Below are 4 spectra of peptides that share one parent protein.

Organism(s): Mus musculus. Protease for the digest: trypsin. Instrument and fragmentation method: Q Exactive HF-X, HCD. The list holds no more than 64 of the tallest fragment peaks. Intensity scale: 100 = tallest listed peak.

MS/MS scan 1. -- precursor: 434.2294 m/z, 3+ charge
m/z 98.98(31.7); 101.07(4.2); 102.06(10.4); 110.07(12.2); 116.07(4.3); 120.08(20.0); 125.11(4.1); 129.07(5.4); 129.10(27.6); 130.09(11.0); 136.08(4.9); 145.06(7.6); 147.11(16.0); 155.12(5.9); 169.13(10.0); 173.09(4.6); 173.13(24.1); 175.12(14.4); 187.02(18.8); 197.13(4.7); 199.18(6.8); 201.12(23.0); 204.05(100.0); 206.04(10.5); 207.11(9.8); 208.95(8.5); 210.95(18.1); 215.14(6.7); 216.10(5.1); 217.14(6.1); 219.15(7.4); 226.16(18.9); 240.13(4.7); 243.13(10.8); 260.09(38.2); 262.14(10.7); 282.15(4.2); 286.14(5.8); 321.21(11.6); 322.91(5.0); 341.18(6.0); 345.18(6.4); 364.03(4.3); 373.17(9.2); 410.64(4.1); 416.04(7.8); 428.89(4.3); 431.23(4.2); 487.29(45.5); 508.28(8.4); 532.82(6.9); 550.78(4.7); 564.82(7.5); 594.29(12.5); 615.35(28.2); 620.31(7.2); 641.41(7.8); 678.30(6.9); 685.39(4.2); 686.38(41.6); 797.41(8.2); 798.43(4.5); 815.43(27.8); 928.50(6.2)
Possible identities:
1. LSGDLEAGAPKN[Deamidated]K [99%]
Peak annotations:
  487.29 y4
  686.38 y7
  260.09 internal SGD
  615.35 y6
  815.43 y8
  129.10 y1-H2O
  173.13 a2
  201.12 b2
  147.11 y1
  130.09 y1-NH3
  262.14 y2
  102.06 Imm-E
  373.17 b4
  797.41 y8-H2O
  345.18 a4
  928.50 y9
  341.18 internal PKN[Deamidated]
  286.14 internal GDL
  550.78 y11++
  240.13 b3-H2O

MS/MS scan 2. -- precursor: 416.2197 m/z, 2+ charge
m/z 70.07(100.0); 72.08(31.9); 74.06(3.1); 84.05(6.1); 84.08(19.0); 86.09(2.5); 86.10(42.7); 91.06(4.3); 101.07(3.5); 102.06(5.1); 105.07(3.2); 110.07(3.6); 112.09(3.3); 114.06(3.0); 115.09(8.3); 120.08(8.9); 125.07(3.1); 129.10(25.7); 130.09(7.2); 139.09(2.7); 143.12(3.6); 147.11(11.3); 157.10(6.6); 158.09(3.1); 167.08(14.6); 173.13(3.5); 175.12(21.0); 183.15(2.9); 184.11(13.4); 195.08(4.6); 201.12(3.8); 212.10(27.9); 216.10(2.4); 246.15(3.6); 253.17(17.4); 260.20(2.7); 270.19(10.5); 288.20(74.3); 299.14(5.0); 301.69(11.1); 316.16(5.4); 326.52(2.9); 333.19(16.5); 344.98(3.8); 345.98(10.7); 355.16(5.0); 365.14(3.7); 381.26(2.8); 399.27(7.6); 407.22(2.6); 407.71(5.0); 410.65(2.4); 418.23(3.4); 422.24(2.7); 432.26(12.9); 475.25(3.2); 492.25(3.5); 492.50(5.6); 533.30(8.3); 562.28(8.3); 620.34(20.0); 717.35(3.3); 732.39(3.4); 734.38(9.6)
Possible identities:
1. PNSTVSAR [99%]
Peak annotations:
  70.07 Imm-P
  72.08 Imm-V
  212.10 b2
  175.12 y1
  620.34 y6
  333.19 y3
  184.11 a2
  432.26 y4
  734.38 y7
  533.30 y5
  316.16 y3-NH3
  407.71 prec-NH3++
  299.14 b3
  195.08 b2-NH3
  201.12 internal TV
  246.15 y2
  173.13 internal TV-CO
  112.09 Imm-R-NH3
  717.35 y7-NH3
  158.09 y1-NH3
  74.06 Imm-T
  407.22 prec-H2O++

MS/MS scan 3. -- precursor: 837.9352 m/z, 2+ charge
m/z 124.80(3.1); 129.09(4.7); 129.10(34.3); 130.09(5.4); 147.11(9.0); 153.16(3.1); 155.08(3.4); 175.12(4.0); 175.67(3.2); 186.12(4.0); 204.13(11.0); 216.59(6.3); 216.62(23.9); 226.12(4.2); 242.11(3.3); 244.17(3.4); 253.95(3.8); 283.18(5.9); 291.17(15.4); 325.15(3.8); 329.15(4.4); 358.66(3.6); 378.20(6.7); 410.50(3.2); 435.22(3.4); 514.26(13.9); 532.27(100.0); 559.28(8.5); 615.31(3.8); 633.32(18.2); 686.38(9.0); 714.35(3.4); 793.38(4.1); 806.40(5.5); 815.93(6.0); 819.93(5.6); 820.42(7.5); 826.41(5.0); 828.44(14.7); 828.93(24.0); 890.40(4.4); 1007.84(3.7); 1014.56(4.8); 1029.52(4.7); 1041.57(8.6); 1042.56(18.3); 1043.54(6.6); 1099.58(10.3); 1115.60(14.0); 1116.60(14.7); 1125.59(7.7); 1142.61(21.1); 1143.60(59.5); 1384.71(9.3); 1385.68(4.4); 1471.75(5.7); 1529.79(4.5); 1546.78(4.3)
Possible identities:
1. SSQ[Deamidated]VRPVSTVTPGSSGK [95%]
Peak annotations:
  532.27 y6
  1143.60 b11
  129.10 y1-H2O
  828.93 prec-H2O++
  1042.56 b10
  633.32 y7
  291.17 y3
  1116.60 y12
  1115.60 a11
  514.26 y6-H2O
  204.13 y2
  1099.58 y12-NH3
  1384.71 b14
  686.38 y14++
  147.11 y1
  559.28 b5
  1125.59 b11-H2O
  378.20 y4
  1471.75 b15
  130.09 y1-NH3
  1014.56 a10
  329.15 internal PGSS
  186.12 y2-H2O
  615.31 y7-H2O
  435.22 y5
  155.08 internal PG
  242.11 internal PGS

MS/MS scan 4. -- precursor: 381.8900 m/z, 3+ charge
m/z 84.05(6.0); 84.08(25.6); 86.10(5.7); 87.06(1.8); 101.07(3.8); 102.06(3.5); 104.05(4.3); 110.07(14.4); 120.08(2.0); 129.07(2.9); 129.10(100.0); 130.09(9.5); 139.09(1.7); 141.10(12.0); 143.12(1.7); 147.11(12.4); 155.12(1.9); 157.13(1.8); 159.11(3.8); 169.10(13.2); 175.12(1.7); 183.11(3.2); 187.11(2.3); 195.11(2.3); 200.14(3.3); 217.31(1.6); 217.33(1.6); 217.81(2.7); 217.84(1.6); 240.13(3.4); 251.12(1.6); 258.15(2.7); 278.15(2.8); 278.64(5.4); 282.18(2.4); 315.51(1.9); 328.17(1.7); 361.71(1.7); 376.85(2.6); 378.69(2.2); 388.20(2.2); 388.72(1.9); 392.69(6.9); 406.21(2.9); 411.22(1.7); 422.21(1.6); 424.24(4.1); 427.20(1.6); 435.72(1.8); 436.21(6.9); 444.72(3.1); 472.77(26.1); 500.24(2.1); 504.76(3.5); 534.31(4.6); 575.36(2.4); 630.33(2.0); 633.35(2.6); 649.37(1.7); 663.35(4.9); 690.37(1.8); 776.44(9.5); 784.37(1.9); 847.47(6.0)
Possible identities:
1. AKPALEKQMK [99%]
Peak annotations:
  129.10 y1-H2O
  472.77 y8++
  84.08 Imm-K-NH3
  147.11 y1
  776.44 y6
  130.09 y1-NH3
  84.05 Imm-E-H2O
  847.47 y7
  86.10 Imm-L/I
  663.35 y5
  534.31 y4
  104.05 Imm-M
  424.24 y7++
  101.07 Imm-Q
  102.06 Imm-E
  200.14 b2
  183.11 b2-NH3
  406.21 y3
  278.15 y2
  282.18 internal PAL
  388.20 y3-H2O
  315.51 y8+++
  388.72 y6++
  411.22 internal PALE

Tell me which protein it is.
Treacle protein (Tcof1, O08784).

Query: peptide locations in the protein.
SSQVRPVSTVTPGSSGK (443-459), AKPALEKQMK (551-560), PNSTVSAR (720-727), LSGDLEAGAPKNK (1190-1202).

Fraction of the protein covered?
The sequence coverage is 48 of 1320 residues, equal to 4%.